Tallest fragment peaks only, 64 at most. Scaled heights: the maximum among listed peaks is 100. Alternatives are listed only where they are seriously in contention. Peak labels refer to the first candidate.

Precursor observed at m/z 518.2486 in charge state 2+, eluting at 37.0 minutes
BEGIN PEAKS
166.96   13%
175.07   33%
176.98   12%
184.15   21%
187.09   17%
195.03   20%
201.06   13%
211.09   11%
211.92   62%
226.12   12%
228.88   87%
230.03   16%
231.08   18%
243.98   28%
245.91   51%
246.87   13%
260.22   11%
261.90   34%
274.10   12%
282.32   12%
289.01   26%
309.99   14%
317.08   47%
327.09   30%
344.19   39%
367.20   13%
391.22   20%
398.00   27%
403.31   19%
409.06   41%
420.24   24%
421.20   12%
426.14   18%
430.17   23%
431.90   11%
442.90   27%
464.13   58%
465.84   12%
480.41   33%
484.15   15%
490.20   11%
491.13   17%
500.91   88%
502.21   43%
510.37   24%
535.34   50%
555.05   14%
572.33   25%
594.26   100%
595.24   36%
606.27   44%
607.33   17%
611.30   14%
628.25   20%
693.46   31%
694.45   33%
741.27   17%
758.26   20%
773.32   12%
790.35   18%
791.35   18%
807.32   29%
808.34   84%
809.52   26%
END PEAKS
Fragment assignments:
m/z 464.13: y(4)
m/z 245.91: y(2)
m/z 535.34: y(5)
m/z 317.08: y(3)
m/z 606.27: y(6)
m/z 175.07: y(1)
m/z 430.17: b(4)
m/z 790.35: b(8)
m/z 187.09: b(2)
m/z 607.33: y(6) isotope
Ranking:
  GENEAAFAAR (prob. 99%)
Mods: none
Chemical formula: C43H66N14O16
Monoisotopic mass: 1034.4781 Da
Mass error: +4.4 ppm
Protein: Exodeoxyribonuclease I (sbcB, P04995)
Neutral mass: 1034.483 Da
Residues the ladder does not order: G1-E2, N3-E4

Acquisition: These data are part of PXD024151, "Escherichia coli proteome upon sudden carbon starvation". Species sampled: Escherichia coli. Conditions of this sample: material: cells. For digestion, trypsin was used. Measured on LTQ Orbitrap Elite (CID). Fragment tolerance: 0.5 m/z.